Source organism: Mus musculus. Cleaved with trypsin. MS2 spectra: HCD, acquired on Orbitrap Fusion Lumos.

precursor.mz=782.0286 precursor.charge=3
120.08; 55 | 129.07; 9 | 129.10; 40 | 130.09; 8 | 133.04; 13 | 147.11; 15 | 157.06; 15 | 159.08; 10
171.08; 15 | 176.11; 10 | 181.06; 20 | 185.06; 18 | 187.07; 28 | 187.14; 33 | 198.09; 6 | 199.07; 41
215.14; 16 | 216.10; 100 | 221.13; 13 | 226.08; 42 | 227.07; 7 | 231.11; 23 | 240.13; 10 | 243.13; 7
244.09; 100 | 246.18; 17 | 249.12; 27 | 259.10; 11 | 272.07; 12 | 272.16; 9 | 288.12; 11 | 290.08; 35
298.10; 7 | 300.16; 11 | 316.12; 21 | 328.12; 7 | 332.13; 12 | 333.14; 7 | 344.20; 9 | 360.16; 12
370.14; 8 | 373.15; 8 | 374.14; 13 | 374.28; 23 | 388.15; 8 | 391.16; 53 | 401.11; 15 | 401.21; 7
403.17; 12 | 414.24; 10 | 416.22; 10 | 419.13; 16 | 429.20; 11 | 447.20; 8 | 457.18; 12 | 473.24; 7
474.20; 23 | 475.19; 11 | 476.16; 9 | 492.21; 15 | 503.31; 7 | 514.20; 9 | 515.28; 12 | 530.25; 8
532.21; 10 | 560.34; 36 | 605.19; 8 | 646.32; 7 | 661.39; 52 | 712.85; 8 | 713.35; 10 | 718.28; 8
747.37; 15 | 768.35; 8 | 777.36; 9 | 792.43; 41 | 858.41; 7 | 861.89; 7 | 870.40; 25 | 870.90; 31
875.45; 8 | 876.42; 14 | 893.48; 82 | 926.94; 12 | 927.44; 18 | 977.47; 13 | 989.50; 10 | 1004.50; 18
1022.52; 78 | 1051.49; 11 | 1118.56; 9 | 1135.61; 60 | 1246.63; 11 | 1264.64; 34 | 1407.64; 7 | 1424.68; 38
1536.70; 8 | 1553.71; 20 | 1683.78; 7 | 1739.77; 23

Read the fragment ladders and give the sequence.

The uncharged mass of the precursor at m/z 782.0286 (3+) is 2343.064 Da.

Reading the y ions from the C-terminus, with water plus a proton (19.018) as the start:
y1 147.11: +128.09 = K
y2 246.18: +99.07 = V
y3 374.28: +128.10 = K
y4 503.31: +129.03 = E
y5 560.34: +57.03 = G
y6 661.39: +101.05 = T
y7 792.43: +131.04 = M
y8 893.48: +101.05 = T
y9 1022.52: +129.04 = E
y10 1135.61: +113.09 = L/I
y11 1264.64: +129.03 = E
y12 1424.68: +160.04 = C(+57.02)
y13 1553.71: +129.03 = E
y(n) 1739.77: +186.06 = tentatively W, or A + D, or E + G, order unknown
MH+ - last y ion: 604.30 = unidentified residues

b ladder, starting at 1.007 for a proton, read from the N-terminus:
b2 244.09: +243.08 = tentatively D + Q, or E + N, or G + W, order unknown
b3 391.16: +147.07 = F
b4 492.21: +101.05 = T

The complement of y 1739.77 lies 113.10 from b 492.21: L/I

Together the steps give [243.08 Da]FTL[186.06 Da]EC(cam)ELETMTGEKVK, with each open stretch written as its mass. Mass does not tell L from I, so L stands for either.

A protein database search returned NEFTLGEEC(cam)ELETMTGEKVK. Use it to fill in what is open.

Gap 243.08 -> NE (243.086)
Gap 186.06 -> GE (186.064)
Total: 2343.061 Da calculated, 2343.064 Da from the precursor.

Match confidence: 0.99
Ions assigned: y1 (147.11); y2 (246.18); y3 (374.28); y4 (503.31); y5 (560.34); y6 (661.39); y7 (792.43); y8 (893.48); y9 (1022.52); y10 (1135.61); y11 (1264.64); y12 (1424.68); y12^2 (712.85); y13 (1553.71); y13^2 (777.36); y15 (1739.77); y15^2 (870.40); y16^2 (926.94); y17^2 (977.47); b2 (244.09); b3 (391.16); b4 (492.21); y1-H2O (129.10); y1-NH3 (130.09); y5-NH3^2 (272.16); y9-H2O (1004.50); y11-H2O (1246.63); y12-NH3 (1407.64); y13-NH3 (1536.70); y13-H2O^2 (768.35); y15-NH3^2 (861.89); b2-H2O (226.08); b3-H2O (373.15); b3-NH3 (374.14); b4-H2O (474.20); a2 (216.10); TG internal (159.08); GE internal (187.07); TL-CO internal (187.14); TL internal (215.14); FT-CO internal (221.13); FT-H2O internal (231.11); EL internal (243.13); FT internal (249.12); EC(cam)-H2O internal (272.07); TGE internal (288.12); EC(cam) internal (290.08); GEE-H2O internal (298.10); LGE internal (300.16); GEE internal (316.12); C(cam)EL internal (403.17); GEKV internal (414.24); TGEK internal (416.22); LGEE internal (429.20); EC(cam)EL internal (532.21); imm. F (120.08); imm. C(cam) (133.04); y12^2 iso1 (713.35); y15^2 iso1 (870.90); y16^2 iso1 (927.44)